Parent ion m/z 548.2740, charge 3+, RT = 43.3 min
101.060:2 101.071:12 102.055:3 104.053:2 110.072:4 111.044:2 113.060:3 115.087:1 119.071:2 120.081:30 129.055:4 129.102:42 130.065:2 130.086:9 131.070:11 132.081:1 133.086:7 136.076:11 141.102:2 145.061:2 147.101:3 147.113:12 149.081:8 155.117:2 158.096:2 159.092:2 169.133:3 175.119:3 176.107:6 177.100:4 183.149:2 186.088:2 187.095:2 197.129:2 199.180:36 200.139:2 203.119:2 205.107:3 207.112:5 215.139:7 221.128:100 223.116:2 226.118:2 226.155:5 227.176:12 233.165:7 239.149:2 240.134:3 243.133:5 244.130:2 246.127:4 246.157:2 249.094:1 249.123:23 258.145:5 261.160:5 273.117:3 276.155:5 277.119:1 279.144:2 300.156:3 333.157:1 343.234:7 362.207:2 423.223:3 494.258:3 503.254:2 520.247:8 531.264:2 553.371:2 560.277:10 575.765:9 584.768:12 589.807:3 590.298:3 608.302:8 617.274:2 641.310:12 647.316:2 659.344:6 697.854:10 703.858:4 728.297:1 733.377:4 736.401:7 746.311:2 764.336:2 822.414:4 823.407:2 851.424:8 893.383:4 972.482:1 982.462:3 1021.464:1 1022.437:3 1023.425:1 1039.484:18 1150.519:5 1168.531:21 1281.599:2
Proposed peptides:
  TFLIEGMDKNAFEK [secure, 99%]
Modified residues: none
Chemical formula: C74H115N17O23S
Precursor error: -4.3 ppm
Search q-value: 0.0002
Protein: UDP-glucose:glycoprotein glucosyltransferase 2 (UGGT2, Q9NYU1)
Location: 830-843
Measured neutral mass: 1641.800 Da
Residues whose order the peaks leave open: T1-F2
Fragment ions: y1+ 147.113; y2+ 276.155; y3+ 423.223; y4+ 494.258; y5+ 608.302; y6+ 736.401; y7+ 851.424; y8+ 982.462; y9+ 1039.484; y9++ 520.247; y10+ 1168.531; y10++ 584.768; y11+ 1281.599; y11++ 641.310; y12++ 697.854; b2+ 249.123; b3+ 362.207; y1-H2O+ 129.102; y1-NH3+ 130.086; y2-H2O+ 258.145; y5-H2O+ 590.298; y9-H2O+ 1021.464; y10-H2O+ 1150.519; y10-H2O++ 575.765; a2+ 221.128; int NA 186.088; int LI-CO 199.180; int IE-CO 215.139; int LI 227.176; int FL-CO 233.165; int IE 243.133; int DK 244.130; int FL 261.160; int FE 277.119; int IEG 300.156; int NAF 333.157; imm E 102.055; imm M 104.053; imm F 120.081

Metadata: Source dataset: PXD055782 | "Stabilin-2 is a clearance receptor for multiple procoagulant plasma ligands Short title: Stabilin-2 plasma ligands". Organism: Homo sapiens. Streptavidin bead pull-down of biotinylated proteins, on-bead DTT reduction, chloroacetamide alkylation, trypsin digestion, C18 desalting; nano-LC on 50 cm PepMap C18, 180 min gradient, Q Exactive HF data-dependent MS/MS. Sample details: material: cultured cells incubated with human plasma; treatment: human plasma and biotin (TurboID proximity labeling); extract: streptavidin pull-down of biotinylated proteins. Proteolysis: trypsin. Fragmentation | HCD.